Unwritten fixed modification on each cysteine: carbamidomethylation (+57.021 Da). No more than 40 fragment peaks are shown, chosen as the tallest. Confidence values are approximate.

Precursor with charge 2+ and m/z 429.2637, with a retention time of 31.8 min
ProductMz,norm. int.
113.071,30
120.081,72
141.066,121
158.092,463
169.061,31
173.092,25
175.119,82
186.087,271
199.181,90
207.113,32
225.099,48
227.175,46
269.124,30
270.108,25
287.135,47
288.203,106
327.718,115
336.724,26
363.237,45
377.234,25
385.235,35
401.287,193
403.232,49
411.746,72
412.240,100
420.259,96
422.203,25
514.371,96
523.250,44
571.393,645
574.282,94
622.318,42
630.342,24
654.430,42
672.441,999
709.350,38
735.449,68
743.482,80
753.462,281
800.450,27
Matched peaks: 672.441 y6, 571.393 y5, 158.092 a2, 186.087 b2, 401.287 y3, 327.718 y6-H2O^2+, 288.203 y2, 420.259 precursor-H2O^2+, 514.371 y4, 199.181 internal LI-CO, 175.119 y1, 743.482 y7, 287.135 b3, 227.175 internal LI, 363.237 y7-H2O^2+, 654.430 y6-H2O, 169.061 b2-NH3, 269.124 b3-H2O, 336.724 y6^2+, 173.092 internal AT, 270.108 b3-NH3
Interpretation: NATGLILR
Confidence: 0.99
Formula: C37H68N12O11; Explained intensity: 74%; Cleavages seen: 7 of 7; Precursor neutral mass: 856.513 Da

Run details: Sample details: run type: standard. Fragmentation | HCD. Sample: chemically synthesised peptides.